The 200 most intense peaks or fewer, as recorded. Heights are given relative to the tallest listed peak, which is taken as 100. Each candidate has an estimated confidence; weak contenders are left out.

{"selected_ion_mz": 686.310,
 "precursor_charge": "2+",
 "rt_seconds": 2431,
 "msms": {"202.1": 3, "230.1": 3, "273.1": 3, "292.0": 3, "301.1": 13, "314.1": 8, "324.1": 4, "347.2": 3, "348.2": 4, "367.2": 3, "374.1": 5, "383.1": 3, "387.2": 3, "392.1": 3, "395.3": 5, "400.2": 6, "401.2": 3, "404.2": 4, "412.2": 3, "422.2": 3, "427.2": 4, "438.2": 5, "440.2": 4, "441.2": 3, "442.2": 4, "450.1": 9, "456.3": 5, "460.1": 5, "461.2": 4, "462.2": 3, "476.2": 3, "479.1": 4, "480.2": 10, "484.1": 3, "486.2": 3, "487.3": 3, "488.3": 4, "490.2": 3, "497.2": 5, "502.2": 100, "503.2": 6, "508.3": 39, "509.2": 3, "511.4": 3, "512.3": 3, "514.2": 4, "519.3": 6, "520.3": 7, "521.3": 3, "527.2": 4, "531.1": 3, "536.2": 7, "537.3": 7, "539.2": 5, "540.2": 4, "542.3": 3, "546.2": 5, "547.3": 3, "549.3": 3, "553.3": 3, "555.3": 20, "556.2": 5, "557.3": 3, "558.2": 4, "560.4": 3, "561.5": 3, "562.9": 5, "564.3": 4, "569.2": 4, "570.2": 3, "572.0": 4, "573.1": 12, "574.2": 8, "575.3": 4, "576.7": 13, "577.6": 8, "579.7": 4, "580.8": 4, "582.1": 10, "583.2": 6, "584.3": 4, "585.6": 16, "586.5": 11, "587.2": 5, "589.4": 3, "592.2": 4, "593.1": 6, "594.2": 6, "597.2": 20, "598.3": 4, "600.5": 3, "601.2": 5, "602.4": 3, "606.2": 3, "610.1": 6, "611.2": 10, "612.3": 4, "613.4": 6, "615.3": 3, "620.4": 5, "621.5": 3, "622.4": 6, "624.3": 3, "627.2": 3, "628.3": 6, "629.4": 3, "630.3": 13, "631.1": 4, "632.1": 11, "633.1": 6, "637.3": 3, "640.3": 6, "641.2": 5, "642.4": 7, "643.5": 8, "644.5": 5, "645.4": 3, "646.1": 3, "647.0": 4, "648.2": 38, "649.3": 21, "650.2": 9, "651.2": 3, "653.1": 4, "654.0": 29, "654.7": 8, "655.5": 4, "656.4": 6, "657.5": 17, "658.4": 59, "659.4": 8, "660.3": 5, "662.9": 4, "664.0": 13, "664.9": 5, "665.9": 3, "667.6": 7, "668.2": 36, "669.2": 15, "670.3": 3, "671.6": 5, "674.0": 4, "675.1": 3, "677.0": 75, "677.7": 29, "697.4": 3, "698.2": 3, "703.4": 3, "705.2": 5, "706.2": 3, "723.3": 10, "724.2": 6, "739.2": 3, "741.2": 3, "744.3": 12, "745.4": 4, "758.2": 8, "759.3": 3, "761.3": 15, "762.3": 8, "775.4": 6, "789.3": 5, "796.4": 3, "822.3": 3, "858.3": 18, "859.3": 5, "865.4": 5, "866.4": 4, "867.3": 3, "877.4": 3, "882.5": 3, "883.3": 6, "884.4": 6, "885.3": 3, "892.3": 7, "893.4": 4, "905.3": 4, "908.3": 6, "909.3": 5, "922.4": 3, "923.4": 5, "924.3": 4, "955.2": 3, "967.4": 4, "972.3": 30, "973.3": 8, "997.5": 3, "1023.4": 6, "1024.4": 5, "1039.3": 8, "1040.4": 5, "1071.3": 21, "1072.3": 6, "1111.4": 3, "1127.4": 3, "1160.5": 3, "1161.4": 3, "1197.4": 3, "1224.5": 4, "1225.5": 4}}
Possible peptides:
1) SNVVNNFFC(+57.02)DR - 0.99
Formula: C58H86N18O19S
Measured neutral mass: 1370.605 Da
Peak identities: 202.1 -> b2 | 301.1 -> b3 | 383.1 -> b4-NH3 | 400.2 -> b4 | 450.1 -> y3 | 497.2 -> b5-NH3 | 514.2 -> b5 | 576.7 -> y9-H2O++ | 597.2 -> y4 | 598.3 -> y4 13C | 611.2 -> b6-NH3 | 612.3 -> b6-NH3 13C | 628.3 -> b6 | 677.0 -> parent-H2O++ | 744.3 -> y5 | 745.4 -> y5 13C | 758.2 -> b7-NH3 | 759.3 -> b7-NH3 13C | 775.4 -> b7 | 858.3 -> y6 | 859.3 -> y6 13C | 905.3 -> b8-NH3 | 922.4 -> b8 | 972.3 -> y7 | 973.3 -> y7 13C | 1071.3 -> y8 | 1072.3 -> y8 13C | 1197.4 -> b10

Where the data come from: The sample: run type: standard; material: synthetic tryptic peptide pool. Instrument: Orbitrap Fusion ETD, CID. Fragments were measured at unit resolution, so match them within 0.5 m/z. Origin: chemical peptide synthesis.